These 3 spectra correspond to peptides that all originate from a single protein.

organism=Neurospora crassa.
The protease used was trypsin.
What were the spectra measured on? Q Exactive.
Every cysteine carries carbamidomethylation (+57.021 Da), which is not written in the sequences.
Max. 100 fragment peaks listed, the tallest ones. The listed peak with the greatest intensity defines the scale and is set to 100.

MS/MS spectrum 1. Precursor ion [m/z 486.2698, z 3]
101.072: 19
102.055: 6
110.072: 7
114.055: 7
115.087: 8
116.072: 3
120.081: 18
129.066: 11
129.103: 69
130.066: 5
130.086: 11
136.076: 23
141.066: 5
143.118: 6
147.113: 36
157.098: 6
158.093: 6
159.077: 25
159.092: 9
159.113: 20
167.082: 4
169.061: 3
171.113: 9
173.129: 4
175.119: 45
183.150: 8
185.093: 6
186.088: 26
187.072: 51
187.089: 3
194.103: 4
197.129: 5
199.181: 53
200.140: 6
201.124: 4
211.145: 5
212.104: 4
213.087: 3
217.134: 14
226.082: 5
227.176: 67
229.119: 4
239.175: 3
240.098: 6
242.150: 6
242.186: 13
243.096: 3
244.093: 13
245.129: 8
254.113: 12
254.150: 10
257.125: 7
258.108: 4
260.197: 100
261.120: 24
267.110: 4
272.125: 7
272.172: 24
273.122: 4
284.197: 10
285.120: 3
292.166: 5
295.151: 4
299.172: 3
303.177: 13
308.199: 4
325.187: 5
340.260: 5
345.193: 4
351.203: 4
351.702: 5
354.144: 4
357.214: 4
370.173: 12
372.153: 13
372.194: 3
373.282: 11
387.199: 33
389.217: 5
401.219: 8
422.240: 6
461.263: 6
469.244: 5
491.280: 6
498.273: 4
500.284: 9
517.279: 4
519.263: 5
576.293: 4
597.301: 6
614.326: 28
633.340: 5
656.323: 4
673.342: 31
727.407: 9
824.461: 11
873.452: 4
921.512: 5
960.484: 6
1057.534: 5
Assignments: y1 +R (175.119); y3 +PD (387.199); y3²⁺ (194.103); y4 +L (500.284); y5 +N (614.326); y6 +L (727.407); y7 +P (824.461); y8 +P (921.512); y8²⁺ (461.263); b2 +YK (292.166); b3 +P (389.217); b5 +FP (633.340); b7²⁺ +PL (422.240); y1-NH3 (158.093); y2-NH3 (273.122); y3-NH3 (370.173); y5-NH3 (597.301); b3-NH3 (372.194); b4-NH3 (519.263); int(PPL) (308.199); int(PLN) (325.187); immonium F (120.081); immonium Y (136.076)
Candidate: YKPFPPLNLPDR (near certain, 99%)

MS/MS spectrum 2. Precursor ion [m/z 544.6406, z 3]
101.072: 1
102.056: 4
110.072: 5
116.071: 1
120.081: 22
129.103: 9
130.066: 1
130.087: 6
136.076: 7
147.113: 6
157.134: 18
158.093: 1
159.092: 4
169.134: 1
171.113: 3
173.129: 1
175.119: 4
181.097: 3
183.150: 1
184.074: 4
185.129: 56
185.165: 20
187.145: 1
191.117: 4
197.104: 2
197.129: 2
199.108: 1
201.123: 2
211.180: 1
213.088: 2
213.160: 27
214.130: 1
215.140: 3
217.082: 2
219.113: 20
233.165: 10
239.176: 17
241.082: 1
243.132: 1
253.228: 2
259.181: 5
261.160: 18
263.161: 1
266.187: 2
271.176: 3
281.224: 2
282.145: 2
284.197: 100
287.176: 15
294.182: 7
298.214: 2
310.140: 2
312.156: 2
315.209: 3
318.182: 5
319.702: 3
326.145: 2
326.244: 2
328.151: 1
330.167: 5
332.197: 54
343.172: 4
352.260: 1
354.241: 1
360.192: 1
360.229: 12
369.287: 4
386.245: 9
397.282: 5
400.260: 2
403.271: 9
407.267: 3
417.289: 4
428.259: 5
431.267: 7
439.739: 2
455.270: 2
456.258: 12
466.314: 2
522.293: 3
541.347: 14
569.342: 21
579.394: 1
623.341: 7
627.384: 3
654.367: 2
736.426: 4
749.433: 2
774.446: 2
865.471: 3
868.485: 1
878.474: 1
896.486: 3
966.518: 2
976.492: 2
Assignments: y1 +K (147.113); y2 +F (294.182); y3 +L (407.267); y4 +D (522.293); y5 +T (623.341); y6 +I (736.426); y7 +E (865.471); y8 +T (966.518); b2 +GR (214.130); b3 +E (343.172); b4 +L (456.258); b5 +L (569.342); b8 +PTE (896.486); y1-H2O (129.103); y1-NH3 (130.087); b2-NH3 (197.104); b3-NH3 (326.145); b7-H2O (749.433); b8-H2O (878.474); b8-H2O²⁺ (439.739); a5 (541.347); a8 (868.485); immonium E (102.056); immonium F (120.081)
Candidate: GRELLPTEITDLFK (near certain, 99%)

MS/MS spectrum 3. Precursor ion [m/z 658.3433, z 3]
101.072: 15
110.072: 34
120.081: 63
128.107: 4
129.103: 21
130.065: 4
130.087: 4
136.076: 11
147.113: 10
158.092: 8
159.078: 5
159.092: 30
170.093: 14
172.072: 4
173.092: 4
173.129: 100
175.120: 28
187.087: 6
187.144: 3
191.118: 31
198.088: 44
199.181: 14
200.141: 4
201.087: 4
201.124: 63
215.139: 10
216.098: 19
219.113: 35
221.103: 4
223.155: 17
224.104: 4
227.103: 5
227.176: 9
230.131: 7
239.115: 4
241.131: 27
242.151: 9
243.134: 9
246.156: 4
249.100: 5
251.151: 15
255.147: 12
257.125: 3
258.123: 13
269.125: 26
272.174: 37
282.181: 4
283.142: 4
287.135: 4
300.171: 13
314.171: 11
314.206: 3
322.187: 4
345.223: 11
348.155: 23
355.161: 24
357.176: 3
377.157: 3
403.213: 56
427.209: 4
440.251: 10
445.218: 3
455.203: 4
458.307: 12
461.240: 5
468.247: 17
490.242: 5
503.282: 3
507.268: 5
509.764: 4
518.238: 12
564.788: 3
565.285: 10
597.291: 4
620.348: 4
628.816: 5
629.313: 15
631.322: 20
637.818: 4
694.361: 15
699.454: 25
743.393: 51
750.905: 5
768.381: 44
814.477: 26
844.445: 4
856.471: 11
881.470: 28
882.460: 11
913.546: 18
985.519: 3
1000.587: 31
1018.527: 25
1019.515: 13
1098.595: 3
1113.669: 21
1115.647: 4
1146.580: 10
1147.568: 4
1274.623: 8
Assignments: y1 +R (175.120); y2 +P (272.174); y3 +M (403.213); y4 +D (518.238); y5 +L (631.322); y6 +H (768.381); y7 +L (881.470); y8 +H (1018.527); y8²⁺ (509.764); y9 +Q (1146.580); y10 +Q (1274.623); y10²⁺ (637.818); y11²⁺ +I (694.361); y12²⁺ +I (750.905); b3 +GGT (216.098); b4 +A (287.135); y1-NH3 (158.092); y2-NH3 (255.147); y9-H2O²⁺ (564.788); y9-NH3²⁺ (565.285); y10-H2O²⁺ (628.816); y10-NH3²⁺ (629.313); b3-H2O (198.088); b4-H2O (269.125); b5-H2O (455.203); int(IQQH) (507.268); immonium Q (101.072); immonium H (110.072); immonium W (159.092)
Candidate: GGTAWIIQQHLHLDMPR (near certain, 99%)

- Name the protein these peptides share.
  2-isopropylmalate synthase (leu-4, Q7SFM2).

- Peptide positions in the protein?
  YKPFPPLNLPDR (11-22), GGTAWIIQQHLHLDMPR (395-411), GRELLPTEITDLFK (429-442).

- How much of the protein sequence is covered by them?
  Out of 625 residues, 43; that is 7%.